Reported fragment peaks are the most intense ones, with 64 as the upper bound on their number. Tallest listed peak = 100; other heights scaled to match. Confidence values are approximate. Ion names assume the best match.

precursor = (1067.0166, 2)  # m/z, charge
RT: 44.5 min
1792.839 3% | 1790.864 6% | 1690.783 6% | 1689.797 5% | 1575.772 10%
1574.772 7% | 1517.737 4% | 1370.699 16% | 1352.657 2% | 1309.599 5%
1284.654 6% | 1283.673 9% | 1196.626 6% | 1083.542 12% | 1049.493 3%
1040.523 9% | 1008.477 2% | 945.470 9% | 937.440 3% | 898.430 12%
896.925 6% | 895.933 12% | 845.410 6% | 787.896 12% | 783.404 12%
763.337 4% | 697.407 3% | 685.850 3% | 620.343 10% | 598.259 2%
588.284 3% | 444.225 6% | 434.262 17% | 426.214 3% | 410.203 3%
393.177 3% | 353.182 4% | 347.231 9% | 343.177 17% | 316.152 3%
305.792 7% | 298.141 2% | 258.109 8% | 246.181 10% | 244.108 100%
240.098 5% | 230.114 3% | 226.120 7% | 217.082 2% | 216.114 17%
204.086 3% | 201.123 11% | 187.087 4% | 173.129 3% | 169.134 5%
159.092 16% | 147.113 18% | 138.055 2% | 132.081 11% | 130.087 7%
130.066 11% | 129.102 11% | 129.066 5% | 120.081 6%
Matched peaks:
immonium F 120.081
y1-H2O 129.102
y1-NH3 130.087
y1 147.113
immonium W 159.092
VT-CO internal 173.129
VT internal 201.123
a2 216.114
TD internal 217.082
b2 244.108
y2 246.181
VTD-H2O internal 298.141
VTD internal 316.152
b3 343.177
y3 347.231
b4-H2O 426.214
y4 434.262
b4 444.225
b6-H2O 598.259
y5 620.343
y11 2+ 685.850
b7 763.337
y6 783.404
y13 2+ 787.896
y14 2+ 845.410
y15 2+ 895.933
y7 898.430
y16 2+ 945.470
y8 1083.542
y9 1196.626
y10 1283.673
y11 1370.699
y13 1574.772
y13 iso1 1575.772
y14 1689.797
y15 1790.864
Ranking: {"GWVTDGFSSLK[+57.0215]DYWSTVK": "strong, 85%"}
Formula: C99H141N23O30; Calculated mass: 2132.0215 Da; Mass error: -1.3 ppm; Intensity explained: 75%; Backbone bonds with an ion: 15 of 17; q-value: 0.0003; Protein: Apolipoprotein C-III (APOC3, P02656); Observed mass: 2132.019 Da

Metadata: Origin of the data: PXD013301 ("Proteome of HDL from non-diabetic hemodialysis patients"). The sample derives from Homo sapiens. HDL isolated from EDTA plasma by stepwise KBr density-gradient ultracentrifugation; reduced, alkylated, trypsin-digested, C18 desalted; nano-RSLC C18 coupled to Q Exactive HF, Top 20 HCD data-dependent acquisition, label-free quantification. Sample details: material: HDL from plasma; clinical group: hemodialysis, non-diabetic. Proteins were subjected to digestion with trypsin.